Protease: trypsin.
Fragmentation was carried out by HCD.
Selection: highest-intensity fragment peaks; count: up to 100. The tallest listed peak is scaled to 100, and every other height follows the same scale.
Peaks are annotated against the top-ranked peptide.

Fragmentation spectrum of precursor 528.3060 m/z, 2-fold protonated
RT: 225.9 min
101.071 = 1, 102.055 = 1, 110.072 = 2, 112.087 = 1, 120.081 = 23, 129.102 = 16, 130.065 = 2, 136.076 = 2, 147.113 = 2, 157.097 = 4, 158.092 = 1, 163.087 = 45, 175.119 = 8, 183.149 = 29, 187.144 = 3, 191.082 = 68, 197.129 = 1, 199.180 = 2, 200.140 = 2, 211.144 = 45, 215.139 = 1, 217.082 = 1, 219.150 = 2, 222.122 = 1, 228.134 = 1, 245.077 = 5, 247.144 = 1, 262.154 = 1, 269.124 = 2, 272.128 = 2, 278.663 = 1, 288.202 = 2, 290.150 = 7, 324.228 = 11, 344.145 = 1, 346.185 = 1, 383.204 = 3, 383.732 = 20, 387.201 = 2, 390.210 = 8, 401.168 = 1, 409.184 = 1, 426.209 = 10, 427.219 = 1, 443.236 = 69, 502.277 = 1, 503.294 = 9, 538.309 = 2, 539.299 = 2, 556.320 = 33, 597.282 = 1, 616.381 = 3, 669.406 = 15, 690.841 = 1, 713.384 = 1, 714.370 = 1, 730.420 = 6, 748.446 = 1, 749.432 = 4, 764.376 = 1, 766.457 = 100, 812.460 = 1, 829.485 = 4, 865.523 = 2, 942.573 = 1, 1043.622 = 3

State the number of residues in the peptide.
Its length is 9 residues.

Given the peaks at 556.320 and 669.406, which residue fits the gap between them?
A residue mass of 113.084, that of leucine or isoleucine (L/I), matches the observed gap of 113.086.

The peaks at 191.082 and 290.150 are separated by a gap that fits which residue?
The residue mass of valine (V) is 99.068, which matches the gap of 99.068.

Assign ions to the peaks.
112.09 (R-NH3 immonium), 120.08 (F immonium), 158.09 (y1-NH3), 163.09 (a1), 175.12 (y1), 183.15 (int(PL-CO)), 191.08 (b1), 197.13 (int(VP)), 211.14 (int(PL)), 222.12 (y4(2+)), 262.15 (a2), 269.12 (int(PGN)), 278.66 (y5(2+)), 290.15 (b2), 324.23 (int(PLL)), 346.19 (y3), 383.73 (y7(2+)), 387.20 (b3), 426.21 (y4-NH3), 443.24 (y4), 539.30 (y5-NH3), 556.32 (y5), 669.41 (y6), 749.43 (b7-H2O), 766.46 (y7), 865.52 (y8)

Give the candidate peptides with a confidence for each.
(carb)-FVPLLPGNR [99%]

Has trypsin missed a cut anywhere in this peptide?
None present.

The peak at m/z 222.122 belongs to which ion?
The ion y4(2+) accounts for m/z 222.122: the last 4 residues (PGNR), charge 2+.

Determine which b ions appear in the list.
b1, b2 and b3.